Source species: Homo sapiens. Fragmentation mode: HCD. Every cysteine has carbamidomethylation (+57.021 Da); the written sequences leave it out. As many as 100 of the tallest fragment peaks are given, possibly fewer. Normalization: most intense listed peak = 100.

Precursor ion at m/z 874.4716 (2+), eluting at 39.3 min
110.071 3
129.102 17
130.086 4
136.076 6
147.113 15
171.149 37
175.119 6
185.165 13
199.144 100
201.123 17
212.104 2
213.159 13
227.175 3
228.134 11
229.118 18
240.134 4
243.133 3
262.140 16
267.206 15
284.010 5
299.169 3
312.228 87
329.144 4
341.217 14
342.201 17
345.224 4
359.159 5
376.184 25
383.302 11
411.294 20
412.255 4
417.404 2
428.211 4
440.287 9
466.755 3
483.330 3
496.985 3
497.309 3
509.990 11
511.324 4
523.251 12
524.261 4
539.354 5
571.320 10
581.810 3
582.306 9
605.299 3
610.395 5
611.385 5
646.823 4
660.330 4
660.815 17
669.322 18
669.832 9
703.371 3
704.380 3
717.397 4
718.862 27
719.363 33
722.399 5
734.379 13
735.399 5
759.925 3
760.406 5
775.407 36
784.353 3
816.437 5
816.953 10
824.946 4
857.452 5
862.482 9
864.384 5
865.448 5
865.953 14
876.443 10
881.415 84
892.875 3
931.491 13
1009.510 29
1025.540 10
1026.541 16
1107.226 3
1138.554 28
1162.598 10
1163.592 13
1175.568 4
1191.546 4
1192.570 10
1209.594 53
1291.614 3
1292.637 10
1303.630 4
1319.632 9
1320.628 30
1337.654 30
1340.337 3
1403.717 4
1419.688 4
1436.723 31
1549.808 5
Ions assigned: y1-H2O (129.102), y1-NH3 (130.086), y1 (147.113), a2 (171.149), int VI-CO (185.165), b2 (199.144), int PN (212.104), int VI (213.159), int VQ (228.134), y2 (262.140), int VQA (299.169), b3 (312.228), int QAE (329.144), int IVQ (341.217), y3-NH3 (359.159), y3 (376.184), a4 (383.302), b4 (411.294), int IVQA (412.255), int VQAE (428.211), int VIVQ (440.287), y4 (523.251), b5 (539.354), y10^2 (605.299), b6 (610.395), y11-H2O^2 (660.330), y11-NH3^2 (660.815), y11^2 (669.322), y12^2 (718.862), y12^2+i (719.363), b7-NH3 (722.399), b13-NH3^2 (735.399), y13^2 (775.407), y6 (784.353), y14-NH3^2 (816.437), y14^2 (824.946), y7-NH3 (864.384), parent-NH3^2 (865.953), y7 (881.415), y8 (1009.510), y9 (1138.554), y10-NH3 (1192.570), y10 (1209.594), y11-H2O (1319.632), y11-NH3 (1320.628), y11 (1337.654), y12-NH3 (1419.688), y12 (1436.723), y13 (1549.808)
Likeliest peptide: VVIVQAEKPNFFNDK
Chance of being right: 99%
Competing matches: n/a
Mods: none; Calculated monoisotopic mass: 1746.9305 Da; Precursor error: -1.0 ppm
Further peaks fit a co-eluting peptide: DILIEHYKYPEGIR (2+), giving y1 (175.119), b2 (229.118), b3 (342.201), y3 (345.224), y5 (571.320), y6 (734.379), y7 (862.482), y8 (1025.540), y9 (1162.598)